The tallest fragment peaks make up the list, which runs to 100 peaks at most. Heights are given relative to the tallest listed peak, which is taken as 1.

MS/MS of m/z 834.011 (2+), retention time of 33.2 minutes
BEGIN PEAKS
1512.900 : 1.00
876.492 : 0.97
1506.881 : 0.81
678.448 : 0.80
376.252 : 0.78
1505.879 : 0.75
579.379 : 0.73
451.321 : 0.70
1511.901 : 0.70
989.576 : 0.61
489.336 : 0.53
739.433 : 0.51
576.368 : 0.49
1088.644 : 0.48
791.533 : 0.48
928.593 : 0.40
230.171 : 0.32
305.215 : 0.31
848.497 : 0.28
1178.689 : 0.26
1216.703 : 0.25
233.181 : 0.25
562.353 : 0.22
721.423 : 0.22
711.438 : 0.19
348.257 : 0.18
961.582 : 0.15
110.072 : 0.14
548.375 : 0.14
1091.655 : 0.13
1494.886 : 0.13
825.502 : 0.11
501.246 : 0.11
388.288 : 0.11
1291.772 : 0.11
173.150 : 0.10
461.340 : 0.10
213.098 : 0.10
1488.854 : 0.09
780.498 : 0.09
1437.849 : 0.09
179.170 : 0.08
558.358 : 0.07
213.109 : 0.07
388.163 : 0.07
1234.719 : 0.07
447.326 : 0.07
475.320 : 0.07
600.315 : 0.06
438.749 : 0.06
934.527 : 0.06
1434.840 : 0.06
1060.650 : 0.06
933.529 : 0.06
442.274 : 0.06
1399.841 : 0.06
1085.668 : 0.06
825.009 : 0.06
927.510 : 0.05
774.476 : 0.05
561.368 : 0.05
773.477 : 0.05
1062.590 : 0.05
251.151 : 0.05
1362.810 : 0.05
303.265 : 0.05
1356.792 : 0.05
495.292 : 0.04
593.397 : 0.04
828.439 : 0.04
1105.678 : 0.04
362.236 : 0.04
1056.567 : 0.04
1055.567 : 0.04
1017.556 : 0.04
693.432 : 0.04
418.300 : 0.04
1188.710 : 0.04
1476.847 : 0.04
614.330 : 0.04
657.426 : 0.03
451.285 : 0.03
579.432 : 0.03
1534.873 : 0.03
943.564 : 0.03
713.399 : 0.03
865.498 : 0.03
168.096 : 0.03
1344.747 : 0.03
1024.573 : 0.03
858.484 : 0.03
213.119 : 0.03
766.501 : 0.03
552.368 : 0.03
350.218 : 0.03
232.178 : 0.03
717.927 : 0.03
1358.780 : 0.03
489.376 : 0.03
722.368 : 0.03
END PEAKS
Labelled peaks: 451.321: y1+; 579.379: y2+; 678.448: y3+; 791.533: y4+; 928.593: y5+; 1091.655: y6+; 1178.689: y7+; 1291.772: y8+; 376.252: b1+; 489.336: b2+; 576.368: b3+; 739.433: b4+; 876.492: b5+; 438.749: b5++; 989.576: b6+; 495.292: b6++; 1088.644: b7+; 1216.703: b8+; 561.368: y2-H2O+; 562.353: y2-NH3+; 558.358: b3-H2O+; 721.423: b4-H2O+; 858.484: b5-H2O+; 348.257: a1+; 461.340: a2+; 548.375: a3+; 711.438: a4+; 848.497: a5+; 961.582: a6+; 1060.650: a7+; 1188.710: a8+; 825.009: precursor-H2O++; 825.502: precursor-NH3++; 251.151: HL internal; 350.218: HLV internal; 388.163: SYH internal; 501.246: ISYH internal; 110.072: imm H; 305.215: whole tag
Rank 1: (tmtpro)-AISYHLVQK(tmtpro)
Probability correct: 0.99
Modifications: a TMTpro tag on the N-terminus and a TMTpro tag on K9; Species: Homo sapiens; Observed mass: 1666.007 Da; Residues the ladder does not order: none

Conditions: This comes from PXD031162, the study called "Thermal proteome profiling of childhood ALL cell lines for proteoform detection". Sample from Homo sapiens. The sample: material: cells; health: childhood B cell precursor acute lymphoblastic leukemia; extract: soluble protein after heat treatment; fraction: 57. Cleaved with trypsin. Fragmentation was carried out by HCD, with Q Exactive HF as the instrument.